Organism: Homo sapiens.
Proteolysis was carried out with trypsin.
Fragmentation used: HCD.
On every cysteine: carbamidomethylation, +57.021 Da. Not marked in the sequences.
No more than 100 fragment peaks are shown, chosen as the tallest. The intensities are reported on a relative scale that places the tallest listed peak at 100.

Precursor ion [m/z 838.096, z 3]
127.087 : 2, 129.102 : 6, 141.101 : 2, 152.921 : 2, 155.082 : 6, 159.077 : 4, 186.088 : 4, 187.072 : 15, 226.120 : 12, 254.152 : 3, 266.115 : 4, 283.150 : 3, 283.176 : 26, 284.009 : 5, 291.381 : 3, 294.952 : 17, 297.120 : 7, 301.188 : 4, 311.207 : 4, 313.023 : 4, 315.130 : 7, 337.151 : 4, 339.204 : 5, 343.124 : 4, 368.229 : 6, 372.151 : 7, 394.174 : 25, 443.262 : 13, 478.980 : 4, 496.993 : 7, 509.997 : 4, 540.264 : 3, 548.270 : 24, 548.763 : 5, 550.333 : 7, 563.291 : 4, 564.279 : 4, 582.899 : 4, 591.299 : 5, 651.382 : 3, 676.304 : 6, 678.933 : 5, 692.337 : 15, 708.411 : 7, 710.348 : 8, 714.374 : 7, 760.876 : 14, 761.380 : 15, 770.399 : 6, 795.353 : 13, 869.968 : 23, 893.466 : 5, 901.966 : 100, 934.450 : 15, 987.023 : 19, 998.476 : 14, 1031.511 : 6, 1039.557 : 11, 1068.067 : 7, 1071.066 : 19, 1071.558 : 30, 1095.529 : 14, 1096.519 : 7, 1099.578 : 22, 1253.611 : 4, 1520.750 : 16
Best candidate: GEQGPAGLPGKPGLTGPPGNM[Oxidation]GPQGPK
Chance of being right: 90%
Elemental formula: C108H174N32O35S | Matched intensity: 66% | Protein: Collagen alpha-1(X) chain (COL10A1, Q03692) | Protein positions: 323-349 | Taxon: Homo sapiens | Neutral mass: 2511.266 Da | Residues whose order the peaks leave open: G1-E2, P5-A6, G7-L8, P9-K11, P12-L14, T15-G16, P18-Q24, G25-K27
Annotation: y(3) = 301.188 | y(10) = 998.476 | y(11) = 1095.529 | y(11)++ = 548.270 | y(13) = 1253.611 | y(16) = 1520.750 | y(16)++ = 760.876 | y(19)++ = 901.966 | y(21)++ = 987.023 | y(23)++ = 1071.066 | y(24)++ = 1099.578 | b(2) = 187.072 | b(3) = 315.130 | b(4) = 372.151 | b(8) = 710.348 | y(1)-H2O = 129.102 | y(3)-H2O = 283.176 | y(19)-CH4SO++ = 869.968 | y(19)-NH3++ = 893.466 | b(3)-H2O = 297.120 | b(8)-H2O = 692.337 | b(12)-H2O = 1071.558 | a(2) = 159.077 | internal GP-CO = 127.087 | internal GP = 155.082 | internal QG = 186.088 | internal PQ = 226.120 | internal PAGL = 339.204 | internal PGKPGL = 550.333 | y(16)++ isotope = 761.380